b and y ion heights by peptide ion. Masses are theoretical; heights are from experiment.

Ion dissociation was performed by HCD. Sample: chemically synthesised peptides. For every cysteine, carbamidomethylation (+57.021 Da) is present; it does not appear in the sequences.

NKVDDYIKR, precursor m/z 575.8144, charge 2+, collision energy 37
175.119 43% y1
243.145 24% b2
303.214 6% y2
342.214 19% b3
416.298 6% y3
454.745 2% y7++
457.241 2% b4
518.793 11% y8++
572.267 1% b5
579.361 53% y4
694.388 42% y5
809.415 95% y6
908.484 100% y7
1036.579 2% y8

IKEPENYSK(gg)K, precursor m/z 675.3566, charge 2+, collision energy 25
147.113 3% y1
242.186 31% b2
371.229 49% b3
389.251 2% y2
476.283 4% y3
490.246 7% y7++
554.767 7% y8++
597.324 2% b5
602.304 2% b9++
618.815 28% y9++
639.346 4% y4
711.367 1% b6
753.389 4% y5
874.430 3% b7
882.432 2% y6
961.463 2% b8
979.484 100% y7
1108.527 53% y8
1203.600 4% b9

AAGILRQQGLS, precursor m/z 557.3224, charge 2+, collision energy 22
143.081 24% b2
200.103 21% b3
313.187 53% b4
404.214 10% y4
426.271 20% b5
457.775 7% y8++
486.285 60% y9++
521.804 25% y10++
532.273 16% y5
582.372 24% b6
688.374 50% y6
710.431 20% b7
801.458 100% y7
914.542 6% y8
971.563 42% y9

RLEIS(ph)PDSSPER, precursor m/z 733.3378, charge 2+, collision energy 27
175.119 18% y1
270.192 7% b2
399.235 20% b3
401.214 11% y3
488.246 9% y4
512.319 11% b4
575.278 68% y5
787.358 100% y7
891.397 30% b7
954.356 5% y8
1067.441 7% y9
1291.557 7% b11

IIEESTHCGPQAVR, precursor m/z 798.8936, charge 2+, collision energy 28
175.119 34% y1
227.175 32% b2
274.187 9% y2
345.224 10% y3
356.218 14% b3
462.727 21% y8++
485.261 11% b4
513.251 7% y9++
556.767 25% y10++
570.336 16% y5
572.293 2% b5
621.288 36% y11++
627.357 58% y6
673.340 2% b6
685.810 100% y12++
742.352 53% y13++
787.388 86% y7
810.399 12% b7
924.447 62% y8
970.430 20% b8
1025.495 35% y9
1027.451 6% b9
1112.527 41% y10
1241.569 24% y11
1252.563 7% b11
1323.600 8% b12
1370.612 59% y12
1422.668 15% b13

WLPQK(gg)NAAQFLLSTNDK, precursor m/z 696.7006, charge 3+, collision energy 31
147.113 6% y1
262.140 8% y2
300.171 44% b2
339.177 2% y6++
376.183 16% y3
469.253 5% y8++
476.754 2% b7++
477.230 26% y4
512.272 2% b8++
525.282 4% b4
533.282 1% y9++
564.262 76% y5
576.301 2% b9++
649.836 2% b10++
677.346 74% y6
706.378 2% b11++
767.420 1% b5
782.410 7% y13++
790.430 40% y7
846.439 2% y14++
881.463 1% b6
894.966 100% y15++
937.499 39% y8
951.508 3% y16++
952.500 4% b7
971.495 2% b16++
1023.537 3% b8
1065.557 14% y9
1136.595 10% y10
1207.632 5% y11
1321.675 7% y12
1563.812 3% y13

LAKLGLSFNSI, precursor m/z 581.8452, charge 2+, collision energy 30
132.102 38% y1
185.128 40% b2
219.134 100% y2
333.177 27% y3
426.307 36% b4
472.782 25% b9++
483.329 21% b5
516.298 25% b10++
596.413 58% b6
683.445 43% b7
830.513 37% b8
850.467 17% y8
944.556 56% b9
978.562 40% y9
1031.588 21% b10
1049.599 22% y10

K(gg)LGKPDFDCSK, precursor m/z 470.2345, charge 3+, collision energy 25
147.113 5% y1
234.145 3% y2
271.176 2% b4++
328.639 2% y5++
356.229 17% b2
377.216 9% b6++
394.175 15% y3
413.251 5% b3
434.679 58% y7++
450.751 3% b7++
498.726 5% y8++
508.264 7% b8++
509.202 12% y4
527.237 100% y9++
541.346 8% b4
583.779 63% y10++
588.279 4% b9++
631.795 2% b10++
656.271 24% y5
771.298 10% y6
868.351 53% y7
1053.467 3% y9
1166.551 2% y10

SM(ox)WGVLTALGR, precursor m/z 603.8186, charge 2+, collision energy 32
175.119 9% y1
232.140 13% y2
235.075 31% b2
345.224 10% y3
416.262 21% y4
421.154 6% b3
478.175 10% b4
486.785 1% y9++
517.309 50% y5
577.244 5% b5
630.393 85% y6
729.462 28% y7
786.483 100% y8
972.562 65% y9